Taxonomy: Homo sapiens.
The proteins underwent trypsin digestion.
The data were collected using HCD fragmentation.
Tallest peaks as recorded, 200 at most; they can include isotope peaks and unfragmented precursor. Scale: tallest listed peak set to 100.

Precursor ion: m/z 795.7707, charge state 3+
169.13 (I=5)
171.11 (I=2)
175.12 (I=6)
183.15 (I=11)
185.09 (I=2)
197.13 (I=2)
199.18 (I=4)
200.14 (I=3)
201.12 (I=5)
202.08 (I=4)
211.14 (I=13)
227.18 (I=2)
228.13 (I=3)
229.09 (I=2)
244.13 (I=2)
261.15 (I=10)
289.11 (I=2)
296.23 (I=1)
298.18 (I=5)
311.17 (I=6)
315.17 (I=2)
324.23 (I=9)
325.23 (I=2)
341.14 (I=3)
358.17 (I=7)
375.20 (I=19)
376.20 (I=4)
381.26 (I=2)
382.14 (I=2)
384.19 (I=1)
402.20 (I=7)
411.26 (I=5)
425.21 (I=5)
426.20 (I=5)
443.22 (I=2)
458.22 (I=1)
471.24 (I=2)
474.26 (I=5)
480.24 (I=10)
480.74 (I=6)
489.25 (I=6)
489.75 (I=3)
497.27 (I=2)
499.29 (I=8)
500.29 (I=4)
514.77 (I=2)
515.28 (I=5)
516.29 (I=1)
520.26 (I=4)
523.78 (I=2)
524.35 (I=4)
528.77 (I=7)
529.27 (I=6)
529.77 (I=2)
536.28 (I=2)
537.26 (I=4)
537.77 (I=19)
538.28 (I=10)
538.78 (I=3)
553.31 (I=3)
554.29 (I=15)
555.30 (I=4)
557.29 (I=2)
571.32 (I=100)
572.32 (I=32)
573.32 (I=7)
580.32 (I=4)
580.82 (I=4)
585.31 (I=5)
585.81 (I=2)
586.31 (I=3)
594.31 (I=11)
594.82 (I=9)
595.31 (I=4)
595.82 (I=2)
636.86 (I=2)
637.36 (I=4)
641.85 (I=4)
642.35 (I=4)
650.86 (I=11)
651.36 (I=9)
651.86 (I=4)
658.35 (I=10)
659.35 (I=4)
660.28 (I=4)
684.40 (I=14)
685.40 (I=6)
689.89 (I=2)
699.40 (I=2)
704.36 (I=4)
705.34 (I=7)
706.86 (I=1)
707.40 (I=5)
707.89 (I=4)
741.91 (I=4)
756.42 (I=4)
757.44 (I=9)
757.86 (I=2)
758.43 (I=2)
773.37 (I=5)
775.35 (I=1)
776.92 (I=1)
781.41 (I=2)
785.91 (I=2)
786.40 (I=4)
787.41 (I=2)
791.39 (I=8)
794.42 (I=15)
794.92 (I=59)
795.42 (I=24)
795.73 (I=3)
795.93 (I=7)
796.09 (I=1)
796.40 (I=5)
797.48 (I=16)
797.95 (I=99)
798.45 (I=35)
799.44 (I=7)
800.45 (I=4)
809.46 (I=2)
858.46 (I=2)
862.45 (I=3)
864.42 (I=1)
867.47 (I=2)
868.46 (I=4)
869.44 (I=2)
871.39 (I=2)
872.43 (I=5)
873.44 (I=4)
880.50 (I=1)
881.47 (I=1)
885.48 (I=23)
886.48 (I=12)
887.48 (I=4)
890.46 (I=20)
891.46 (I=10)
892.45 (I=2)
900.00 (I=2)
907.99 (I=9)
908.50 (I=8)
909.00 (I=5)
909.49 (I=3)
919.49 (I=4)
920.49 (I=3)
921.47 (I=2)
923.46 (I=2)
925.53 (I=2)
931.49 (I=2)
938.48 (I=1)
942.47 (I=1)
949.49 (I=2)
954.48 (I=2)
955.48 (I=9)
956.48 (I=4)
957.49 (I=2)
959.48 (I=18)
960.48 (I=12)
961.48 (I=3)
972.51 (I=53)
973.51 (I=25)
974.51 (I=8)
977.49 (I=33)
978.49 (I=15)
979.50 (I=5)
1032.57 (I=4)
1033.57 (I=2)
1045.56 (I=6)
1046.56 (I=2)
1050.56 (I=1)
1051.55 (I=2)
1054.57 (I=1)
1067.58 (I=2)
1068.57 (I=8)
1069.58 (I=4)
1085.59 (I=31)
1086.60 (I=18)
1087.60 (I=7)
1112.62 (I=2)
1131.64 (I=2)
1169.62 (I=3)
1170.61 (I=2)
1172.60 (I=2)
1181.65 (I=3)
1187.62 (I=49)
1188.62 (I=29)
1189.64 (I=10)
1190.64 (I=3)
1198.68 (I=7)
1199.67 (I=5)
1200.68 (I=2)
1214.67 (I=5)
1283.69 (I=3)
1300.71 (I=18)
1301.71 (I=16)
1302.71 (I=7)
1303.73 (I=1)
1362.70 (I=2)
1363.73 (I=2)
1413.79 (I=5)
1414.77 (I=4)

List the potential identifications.
1. KLSNSSSSVSPLILSSNLPVNNK	0.99

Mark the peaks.
261.15 is y2, 375.20 is y3, 474.26 is y4, 571.32 is y5, 684.40 is y6, 885.48 is y8, 972.51 is y9, 1085.59 is y10, 1198.68 is y11, 797.95 is y15++, 704.36 is b7, 791.39 is b8, 890.46 is b9, 977.49 is b10, 489.25 is b10++, 537.77 is b11++, 1187.62 is b12, 594.31 is b12++, 1300.71 is b13, 650.86 is b13++, 1413.79 is b14, 707.40 is b14++, 907.99 is b18++, 244.13 is y2-NH3, 358.17 is y3-NH3, 554.29 is y5-NH3, 867.47 is y8-H2O, 868.46 is y8-NH3, 955.48 is y9-NH3, 1067.58 is y10-H2O, 1068.57 is y10-NH3, 1181.65 is y11-NH3, 773.37 is b8-H2O, 959.48 is b10-H2O, 480.24 is b10-H2O++, 528.77 is b11-H2O++, 1169.62 is b12-H2O, 585.31 is b12-H2O++, 585.81 is b12-NH3++, 1283.69 is b13-NH3, 641.85 is b13-H2O++, 741.91 is b15-H2O++, 785.91 is b16-NH3++, 1054.57 is b21-NH3++, 949.49 is a10, 169.13 is int(PV-CO), 183.15 is int(PL-CO), 185.09 is int(SP), 197.13 is int(PV), 199.18 is int(LI-CO), 200.14 is int(NL-CO), 201.12 is int(LS), 202.08 is int(SN), 211.14 is int(PL), 227.18 is int(LI), 228.13 is int(NL), 229.09 is int(NN), 289.11 is int(SNS), 298.18 is int(SPL), 311.17 is int(PVN), 315.17 is int(LSN), 324.23 is int(PLI), 402.20 is int(LSNS), 411.26 is int(SPLI), 425.21 is int(PVNN), 524.35 is int(PLILS), 325.23 is int(PLI) isotope, 376.20 is y3 isotope, 480.74 is b10-H2O++ isotope, 489.75 is b10++ isotope, 529.27 is b11-H2O++ isotope, 529.77 is b11-H2O++ 2nd isotope, 538.28 is b11++ isotope, 538.78 is b11++ 2nd isotope, 555.30 is y5-NH3 isotope, 572.32 is y5 isotope, 573.32 is y5 2nd isotope, 594.82 is b12++ isotope, 642.35 is b13-H2O++ isotope, 651.36 is b13++ isotope, 651.86 is b13++ 2nd isotope, 685.40 is y6 isotope, 707.89 is b14++ isotope, 798.45 is y15++ isotope, 886.48 is y8 isotope, 887.48 is y8 2nd isotope, 891.46 is b9 isotope, 908.50 is b18++ isotope, 909.00 is b18++ 2nd isotope, 909.49 is b18++ 3rd isotope, 956.48 is y9-NH3 isotope, 957.49 is y9-NH3 2nd isotope, 960.48 is b10-H2O isotope, 961.48 is b10-H2O 2nd isotope, 973.51 is y9 isotope, 974.51 is y9 2nd isotope, 978.49 is b10 isotope, 1086.60 is y10 isotope, 1087.60 is y10 2nd isotope, 1188.62 is b12 isotope, 1189.64 is b12 2nd isotope, 1190.64 is b12 3rd isotope, 1301.71 is b13 isotope, 1302.71 is b13 2nd isotope

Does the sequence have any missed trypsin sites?
1, namely after K1.

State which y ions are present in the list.
y2, y3, y4, y5, y6, y8, y9, y10, y11 and y15.

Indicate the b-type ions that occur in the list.
b7, b8, b9, b10, b11, b12, b13, b14 and b18.